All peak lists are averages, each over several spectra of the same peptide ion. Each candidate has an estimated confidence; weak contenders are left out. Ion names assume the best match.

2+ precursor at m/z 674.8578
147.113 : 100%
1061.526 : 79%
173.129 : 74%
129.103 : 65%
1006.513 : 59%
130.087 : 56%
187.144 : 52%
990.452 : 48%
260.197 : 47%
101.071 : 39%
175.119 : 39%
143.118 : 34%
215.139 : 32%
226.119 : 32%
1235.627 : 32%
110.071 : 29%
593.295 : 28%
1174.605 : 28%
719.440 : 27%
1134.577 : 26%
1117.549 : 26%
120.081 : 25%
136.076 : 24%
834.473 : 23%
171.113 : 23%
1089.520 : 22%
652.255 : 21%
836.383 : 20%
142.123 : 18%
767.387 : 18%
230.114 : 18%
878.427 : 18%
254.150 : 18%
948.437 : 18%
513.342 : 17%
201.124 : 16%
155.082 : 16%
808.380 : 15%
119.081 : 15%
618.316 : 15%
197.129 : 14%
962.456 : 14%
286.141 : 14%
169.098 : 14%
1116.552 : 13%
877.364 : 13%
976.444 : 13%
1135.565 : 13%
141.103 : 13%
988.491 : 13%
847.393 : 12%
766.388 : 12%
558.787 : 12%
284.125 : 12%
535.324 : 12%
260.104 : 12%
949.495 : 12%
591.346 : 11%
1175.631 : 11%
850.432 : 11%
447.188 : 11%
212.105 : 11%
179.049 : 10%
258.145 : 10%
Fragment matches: [(147.113, "y1"), (260.197, "y2"), (513.342, "y5"), (834.473, "y8"), (949.495, "y9"), (1006.513, "y10"), (1134.577, "y11"), (1235.627, "y12"), (618.316, "y12++"), (215.139, "b2"), (652.255, "b6"), (836.383, "b8"), (990.452, "b10"), (1089.520, "b11"), (129.103, "y1-H2O"), (130.087, "y1-NH3"), (1117.549, "y11-NH3"), (558.787, "y11-H2O++"), (197.129, "b2-H2O"), (187.144, "a2"), (808.380, "a8"), (962.456, "a10"), (1061.526, "a11"), (141.103, "internal AP-CO"), (155.082, "internal PG"), (169.098, "internal AP"), (212.105, "internal TQ-H2O"), (226.119, "internal APG"), (230.114, "internal TQ"), (254.150, "internal PGV"), (101.071, "imm(Q)"), (1135.565, "y11 iso1")]
Possible peptides:
1) ITQGDDLAPGVLK with a sodium ion in place of a proton (+21.982 Da); the site is not settled (prob. 99%)
Species: Escherichia coli

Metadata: Source organism: Escherichia coli. Fragmentation: HCD.